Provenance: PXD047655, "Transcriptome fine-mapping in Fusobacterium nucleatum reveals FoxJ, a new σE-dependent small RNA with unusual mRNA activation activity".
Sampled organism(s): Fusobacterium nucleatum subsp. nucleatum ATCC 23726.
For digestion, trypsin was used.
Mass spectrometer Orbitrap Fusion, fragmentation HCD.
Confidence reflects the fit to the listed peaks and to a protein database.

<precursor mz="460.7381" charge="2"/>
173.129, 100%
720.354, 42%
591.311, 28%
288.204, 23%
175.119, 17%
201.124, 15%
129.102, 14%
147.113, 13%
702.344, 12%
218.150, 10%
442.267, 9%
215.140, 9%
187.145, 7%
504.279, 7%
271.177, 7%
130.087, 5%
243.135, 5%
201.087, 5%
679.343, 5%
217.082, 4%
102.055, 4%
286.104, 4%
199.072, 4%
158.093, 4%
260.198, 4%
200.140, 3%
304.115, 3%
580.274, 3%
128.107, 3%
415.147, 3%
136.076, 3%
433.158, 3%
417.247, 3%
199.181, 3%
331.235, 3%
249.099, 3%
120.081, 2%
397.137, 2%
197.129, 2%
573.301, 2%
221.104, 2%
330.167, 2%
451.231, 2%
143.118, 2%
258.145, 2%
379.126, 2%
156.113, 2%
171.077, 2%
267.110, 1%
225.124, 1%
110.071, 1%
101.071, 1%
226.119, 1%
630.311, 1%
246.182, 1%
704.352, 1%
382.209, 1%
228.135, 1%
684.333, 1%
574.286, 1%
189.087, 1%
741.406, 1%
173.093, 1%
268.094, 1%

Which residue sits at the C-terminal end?
That is arginine (R).

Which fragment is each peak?
175.119	y1 +R
288.204	y2 +I
417.247	y3 +E
504.279	y4 +S
591.311	y5 +S
720.354	y6 +E
201.124	b2 +SL
330.167	b3 +E
158.093	y1-NH3
271.177	y2-NH3
573.301	y5-H2O
574.286	y5-NH3
702.344	y6-H2O
173.129	a2
189.087	int(ES-CO)
199.072	int(ES-H2O)
215.140	int(LE-CO)
217.082	int(ES)
225.124	int(LE-H2O)
243.135	int(LE)
286.104	int(ESS-H2O)
304.115	int(ESS)
433.158	int(ESSE)
102.055	immonium E

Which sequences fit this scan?
* SLESSEIR, very high, 99%

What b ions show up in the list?
b2 and b3.

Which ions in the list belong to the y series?
y1, y2, y3, y4, y5 and y6.

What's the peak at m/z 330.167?
For m/z 330.167, the assignment is b3: the first 3 residues (SLE), charge 1+.

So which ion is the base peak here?
m/z 173.129 = a2; the first 2 residues (SL), charge 1+, minus CO.